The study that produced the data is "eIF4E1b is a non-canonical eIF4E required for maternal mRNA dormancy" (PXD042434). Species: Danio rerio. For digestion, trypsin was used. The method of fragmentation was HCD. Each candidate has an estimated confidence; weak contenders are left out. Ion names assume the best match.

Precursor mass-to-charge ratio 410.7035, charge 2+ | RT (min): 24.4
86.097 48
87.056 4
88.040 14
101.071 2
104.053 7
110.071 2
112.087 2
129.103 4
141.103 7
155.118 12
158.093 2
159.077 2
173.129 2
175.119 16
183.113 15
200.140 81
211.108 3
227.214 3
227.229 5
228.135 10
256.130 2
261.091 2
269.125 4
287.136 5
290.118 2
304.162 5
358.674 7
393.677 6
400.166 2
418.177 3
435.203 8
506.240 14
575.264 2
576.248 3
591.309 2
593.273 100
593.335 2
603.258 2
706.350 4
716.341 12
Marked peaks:
m/z 175.119: y1 +R
m/z 304.162: y2 +E
m/z 435.203: y3 +M
m/z 506.240: y4 +A
m/z 593.273: y5 +S
m/z 706.350: y6 +I
m/z 228.135: b2 +NI
m/z 158.093: y1-NH3
m/z 287.136: y2-NH3
m/z 418.177: y3-NH3
m/z 575.264: y5-H2O
m/z 576.248: y5-NH3
m/z 211.108: b2-NH3
m/z 87.056: a1
m/z 200.140: a2
m/z 159.077: internal SA
m/z 261.091: internal ME
m/z 290.118: internal SAM
m/z 86.097: imm L/I
m/z 104.053: imm M
m/z 112.087: imm R-NH3
What it could be: {"NISAMER": "secure"}
Molecular formula: C32H57N11O12S; Error: +1.9 ppm; Cleavages seen: 6 of 6; Organism: Danio rerio; Neutral mass: 819.392 Da; Stretches of unproven order: none